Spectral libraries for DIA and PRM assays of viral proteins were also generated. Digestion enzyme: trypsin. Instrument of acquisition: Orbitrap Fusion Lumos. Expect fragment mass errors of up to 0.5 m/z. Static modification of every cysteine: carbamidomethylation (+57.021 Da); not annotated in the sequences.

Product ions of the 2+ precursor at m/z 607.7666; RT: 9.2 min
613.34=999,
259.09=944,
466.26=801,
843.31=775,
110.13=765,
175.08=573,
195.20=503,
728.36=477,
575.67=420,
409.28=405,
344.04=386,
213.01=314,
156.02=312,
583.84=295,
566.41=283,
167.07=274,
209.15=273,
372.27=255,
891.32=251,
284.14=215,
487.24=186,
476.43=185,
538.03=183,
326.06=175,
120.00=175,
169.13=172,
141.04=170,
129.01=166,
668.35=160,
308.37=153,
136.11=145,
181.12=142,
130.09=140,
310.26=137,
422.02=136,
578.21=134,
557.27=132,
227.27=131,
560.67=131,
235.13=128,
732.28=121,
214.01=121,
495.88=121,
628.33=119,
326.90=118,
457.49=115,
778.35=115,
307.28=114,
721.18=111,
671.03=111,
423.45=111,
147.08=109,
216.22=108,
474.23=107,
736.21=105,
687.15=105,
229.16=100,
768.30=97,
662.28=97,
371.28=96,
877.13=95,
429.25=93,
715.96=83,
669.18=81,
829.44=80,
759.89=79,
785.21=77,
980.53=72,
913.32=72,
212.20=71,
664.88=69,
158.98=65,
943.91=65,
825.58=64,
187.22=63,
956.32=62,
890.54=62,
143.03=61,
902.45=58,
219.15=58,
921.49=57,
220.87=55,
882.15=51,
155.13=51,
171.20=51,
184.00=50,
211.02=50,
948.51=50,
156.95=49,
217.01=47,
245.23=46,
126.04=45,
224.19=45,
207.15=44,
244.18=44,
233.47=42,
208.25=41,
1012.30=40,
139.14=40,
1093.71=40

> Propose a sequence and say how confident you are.
#1 [Gln->pyro-Glu]-QM[Oxidation]LDDFGPHR (very strong)

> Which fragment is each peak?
[(175.08, "y1"), (409.28, "y3"), (466.26, "y4"), (613.34, "y5"), (307.28, "y5^2+"), (728.36, "y6"), (843.31, "y7"), (259.09, "b2"), (372.27, "b3"), (487.24, "b4"), (732.28, "b6-NH3"), (344.04, "a3"), (778.35, "a7"), (110.13, "imm H"), (120.00, "imm F")]

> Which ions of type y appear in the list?
y1, y3, y4, y5, y6 and y7.

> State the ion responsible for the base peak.
m/z 613.34 is identified as y5, representing the last 5 residues (FGPHR), charge 1+.

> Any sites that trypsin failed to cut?
Missed cleavages: none.

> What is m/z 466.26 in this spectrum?
m/z 466.26 is due to y4, that is, the last 4 residues (GPHR), charge 1+.